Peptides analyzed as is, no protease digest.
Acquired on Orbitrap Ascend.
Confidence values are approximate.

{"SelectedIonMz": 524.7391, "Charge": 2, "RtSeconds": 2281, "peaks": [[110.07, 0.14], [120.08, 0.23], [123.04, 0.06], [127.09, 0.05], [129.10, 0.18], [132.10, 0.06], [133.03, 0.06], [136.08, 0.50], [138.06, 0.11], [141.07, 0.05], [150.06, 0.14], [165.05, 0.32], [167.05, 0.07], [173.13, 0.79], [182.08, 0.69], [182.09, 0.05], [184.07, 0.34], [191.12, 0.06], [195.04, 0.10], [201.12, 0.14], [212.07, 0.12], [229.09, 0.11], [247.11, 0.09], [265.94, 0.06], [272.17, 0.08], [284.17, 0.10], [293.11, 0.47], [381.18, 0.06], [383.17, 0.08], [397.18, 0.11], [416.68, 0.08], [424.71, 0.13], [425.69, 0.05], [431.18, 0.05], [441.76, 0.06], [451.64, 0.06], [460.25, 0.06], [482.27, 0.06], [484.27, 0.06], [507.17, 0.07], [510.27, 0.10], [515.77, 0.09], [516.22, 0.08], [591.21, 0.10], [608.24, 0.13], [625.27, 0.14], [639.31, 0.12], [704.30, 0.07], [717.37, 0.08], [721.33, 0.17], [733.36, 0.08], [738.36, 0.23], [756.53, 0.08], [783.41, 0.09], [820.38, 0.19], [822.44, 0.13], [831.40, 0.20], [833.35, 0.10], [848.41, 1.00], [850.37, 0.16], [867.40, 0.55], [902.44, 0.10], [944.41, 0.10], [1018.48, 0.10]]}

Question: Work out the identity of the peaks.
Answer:
110.07  imm H
136.08  imm Y
182.08  y1
212.07  b2-NH3
229.09  b2
293.11  y2-H2O
397.18  internal STHA
425.69  b8-NH3++
516.22  precursor-NH3++
608.24  b6-NH3
625.27  b6
721.33  b7-NH3
733.36  y6
738.36  b7
820.38  y7
850.37  b8-NH3
867.40  b8

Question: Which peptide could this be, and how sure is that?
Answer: NNSTHALEY (confident, 99%)

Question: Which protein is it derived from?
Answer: BRISC complex subunit Abraxas 2 (ABRAXAS2, Q15018), residues 137 to 145.